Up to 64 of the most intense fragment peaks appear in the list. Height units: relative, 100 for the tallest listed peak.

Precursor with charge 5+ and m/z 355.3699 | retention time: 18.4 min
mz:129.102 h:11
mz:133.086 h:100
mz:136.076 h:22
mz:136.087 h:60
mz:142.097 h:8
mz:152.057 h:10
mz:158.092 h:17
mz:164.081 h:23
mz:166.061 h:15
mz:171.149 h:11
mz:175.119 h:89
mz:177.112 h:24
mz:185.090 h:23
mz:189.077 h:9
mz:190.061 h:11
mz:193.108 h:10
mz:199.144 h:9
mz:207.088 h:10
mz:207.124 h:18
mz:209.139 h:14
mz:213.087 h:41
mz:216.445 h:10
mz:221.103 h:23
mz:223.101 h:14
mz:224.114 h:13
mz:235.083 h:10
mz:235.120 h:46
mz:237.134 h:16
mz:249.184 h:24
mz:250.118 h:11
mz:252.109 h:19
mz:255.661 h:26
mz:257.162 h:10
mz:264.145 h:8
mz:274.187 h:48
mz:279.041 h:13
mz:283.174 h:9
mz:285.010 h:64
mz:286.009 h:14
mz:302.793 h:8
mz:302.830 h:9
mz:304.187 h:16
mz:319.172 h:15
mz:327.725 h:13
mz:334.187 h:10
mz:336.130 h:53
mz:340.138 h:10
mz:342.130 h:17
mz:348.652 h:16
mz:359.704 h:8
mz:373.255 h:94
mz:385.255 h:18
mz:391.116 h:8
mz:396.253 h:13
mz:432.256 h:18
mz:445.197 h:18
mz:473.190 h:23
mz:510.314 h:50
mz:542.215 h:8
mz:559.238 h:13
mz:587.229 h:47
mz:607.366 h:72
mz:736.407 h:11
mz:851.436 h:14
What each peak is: 136.087: a1, 158.092: y1-17, 164.081: b1, 171.149: int(VV-28), 175.119: y1, 185.090: int(PD-28), 193.108: a2, 199.144: int(VV), 207.124: int(PH-28), 209.139: int(HV-28), 213.087: int(PD), 221.103: b2, 224.114: int(HN-28), 235.120: int(PH), 237.134: int(HV), 252.109: int(HN), 255.661: y4^2, 257.162: y2-17, 274.187: y2, 304.187: y5^2, 334.187: int(PHV), 336.130: b3, 342.130: int(PDE), 359.704: y6-18^2, 373.255: y3, 445.197: a4, 473.190: b4, 510.314: y4, 559.238: a5, 587.229: b5, 607.366: y5, 736.407: y6, 851.436: y7
Sequence: [+26.0157]-HGDHNHTPDEPHVVR
P(correct): 0.90
Other possibilities: nothing close
PTMs: an acetaldehyde adduct on the N-terminus
Precursor mass error: -0.4 ppm
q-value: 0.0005
From protein: Glutamate--tRNA ligase (gltX, B4EZQ7)
Species: Proteus mirabilis
Order not shown by the fragments: H6-P8

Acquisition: The study's record names Candida albicans and Proteus mirabilis HI4320. Experimental condition: strain: HI4320; medium: KBM cell culture medium; treatment: none (unconditioned medium); time: 5 h. Protease: trypsin. These spectra were measured on Q Exactive HF.